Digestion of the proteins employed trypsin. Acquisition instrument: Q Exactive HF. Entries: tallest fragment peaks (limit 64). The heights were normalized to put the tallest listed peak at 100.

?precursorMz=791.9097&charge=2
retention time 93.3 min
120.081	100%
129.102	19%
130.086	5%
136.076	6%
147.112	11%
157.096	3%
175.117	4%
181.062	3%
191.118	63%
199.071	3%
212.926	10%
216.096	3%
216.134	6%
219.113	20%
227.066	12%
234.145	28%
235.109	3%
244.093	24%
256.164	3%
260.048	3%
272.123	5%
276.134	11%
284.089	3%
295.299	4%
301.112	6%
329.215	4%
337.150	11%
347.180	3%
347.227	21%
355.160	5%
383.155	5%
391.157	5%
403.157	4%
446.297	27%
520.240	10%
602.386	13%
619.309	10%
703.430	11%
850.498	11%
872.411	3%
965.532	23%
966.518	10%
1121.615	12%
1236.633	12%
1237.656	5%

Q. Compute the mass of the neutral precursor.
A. Take the m/z, subtract 1.00728, multiply what remains by 2, and you get 1581.805 Da.

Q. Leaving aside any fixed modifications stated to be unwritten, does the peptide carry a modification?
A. No, nothing to report.

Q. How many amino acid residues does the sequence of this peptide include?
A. A total of 15 residues.

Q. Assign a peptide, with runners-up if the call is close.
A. AFQDGVDFTGVVLSK
Probability: 0.99
Other contenders: none found

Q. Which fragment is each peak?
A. 120.081 imm(F), 129.102 y1-H2O, 130.086 y1-NH3, 147.112 y1, 157.096 internal-GV, 191.118 a2, 216.096 internal-QD-CO, 216.134 y2-H2O, 219.113 b2, 234.145 y2, 244.093 internal-QD, 256.164 internal-GVV, 272.123 internal-DGV, 276.134 internal-FQ, 301.112 internal-QDG, 329.215 y3-H2O, 347.227 y3, 391.157 internal-FQD, 446.297 y4, 602.386 y6, 703.430 y7, 850.498 y8, 965.532 y9, 1121.615 y11, 1236.633 y12

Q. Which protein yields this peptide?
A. Signal recognition particle protein (ffh, A0A2T7WBM3, Microbacterium testaceum), residues 239 to 253 (not unique: other genes encoding it, 1).